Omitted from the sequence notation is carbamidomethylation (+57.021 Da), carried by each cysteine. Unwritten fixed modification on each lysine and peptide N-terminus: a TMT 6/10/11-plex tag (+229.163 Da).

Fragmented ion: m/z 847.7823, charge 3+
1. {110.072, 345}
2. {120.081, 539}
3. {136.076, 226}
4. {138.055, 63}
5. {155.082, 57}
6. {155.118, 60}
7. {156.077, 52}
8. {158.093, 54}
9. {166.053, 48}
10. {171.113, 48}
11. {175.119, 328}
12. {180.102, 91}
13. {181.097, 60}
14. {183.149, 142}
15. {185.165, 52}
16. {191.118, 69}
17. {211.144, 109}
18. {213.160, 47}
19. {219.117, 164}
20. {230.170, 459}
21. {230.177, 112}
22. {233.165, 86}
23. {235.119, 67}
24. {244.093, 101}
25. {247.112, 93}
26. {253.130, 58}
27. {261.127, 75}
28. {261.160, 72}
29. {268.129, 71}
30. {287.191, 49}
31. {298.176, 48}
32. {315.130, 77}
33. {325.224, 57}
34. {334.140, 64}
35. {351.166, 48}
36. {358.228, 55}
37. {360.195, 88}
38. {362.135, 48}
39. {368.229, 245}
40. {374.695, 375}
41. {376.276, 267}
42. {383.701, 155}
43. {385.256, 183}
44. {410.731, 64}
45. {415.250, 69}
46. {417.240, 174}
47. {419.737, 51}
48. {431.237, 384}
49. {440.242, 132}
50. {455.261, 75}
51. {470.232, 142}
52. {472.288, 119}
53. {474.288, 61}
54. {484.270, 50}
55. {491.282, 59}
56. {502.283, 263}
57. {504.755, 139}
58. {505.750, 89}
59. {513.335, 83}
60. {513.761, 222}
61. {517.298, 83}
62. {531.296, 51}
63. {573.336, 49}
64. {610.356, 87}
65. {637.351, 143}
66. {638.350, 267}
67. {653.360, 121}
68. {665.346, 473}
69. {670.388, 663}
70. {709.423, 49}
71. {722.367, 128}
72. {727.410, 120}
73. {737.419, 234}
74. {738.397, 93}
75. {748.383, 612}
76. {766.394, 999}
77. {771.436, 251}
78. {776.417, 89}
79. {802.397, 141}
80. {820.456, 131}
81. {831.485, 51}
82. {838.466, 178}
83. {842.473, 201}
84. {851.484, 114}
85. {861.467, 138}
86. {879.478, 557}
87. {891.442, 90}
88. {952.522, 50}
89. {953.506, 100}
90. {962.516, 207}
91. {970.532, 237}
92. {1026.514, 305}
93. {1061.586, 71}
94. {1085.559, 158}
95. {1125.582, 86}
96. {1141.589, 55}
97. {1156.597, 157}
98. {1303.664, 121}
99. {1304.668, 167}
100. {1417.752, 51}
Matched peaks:
y1: 175.119
y3: 385.256
y4: 472.288
y5: 573.336
y6: 670.388
y7: 771.436
y8: 842.473
y9: 970.532
y10: 1085.559
y11: 1156.597
y12: 1303.664
b1: 287.191
b2: 358.228
b3: 415.250
b4: 502.283
b5: 665.346
b6: 766.394
b7: 879.478
b8: 1026.514
b9: 1125.582
y1-17: 158.093
y3-17: 368.229
y4-17: 455.261
y6-17: 653.360
y9-18: 952.522
y9-17: 953.506
b4-18: 484.270
b6-18: 748.383
b7-18: 861.467
b8-64: 962.516
b9-64: 1061.586
a4: 474.288
a5: 637.351
a6: 738.397
a7: 851.484
int(PI-28): 183.149
int(VL-28): 185.165
int(PI): 211.144
int(VL): 213.160
int(M[Oxidation]V-28): 219.117
int(LF-28): 233.165
int(DQ): 244.093
int(M[Oxidation]V): 247.112
int(IM[Oxidation]): 261.127
int(LF): 261.160
int(SPI): 298.176
int(ADQ): 315.130
int(FAD): 334.140
int(IM[Oxidation]V): 360.195
imm F: 120.081
imm Y: 136.076
whole tag: 230.170
y12 iso1: 1304.668
Best candidate: GAGSYTIM[Oxidation]VLFADQATPTSPIR 99%
Molecular formula: C110[13C]4H182N27[15N]O35S
Theoretical neutral mass: 2540.3148 Da
Share of listed intensity explained: 65%
Protein match: Filamin-A (FLNA, P21333)
Protein positions: 842-863
Neutral mass: 2540.325 Da

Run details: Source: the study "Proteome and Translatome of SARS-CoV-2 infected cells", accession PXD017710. This one is from Homo sapiens. Recorded for this sample: run type: fraction series; material: cells; fraction: 7. Digestion was done with trypsin. Mass spectrometer Q Exactive HF, fragmentation HCD.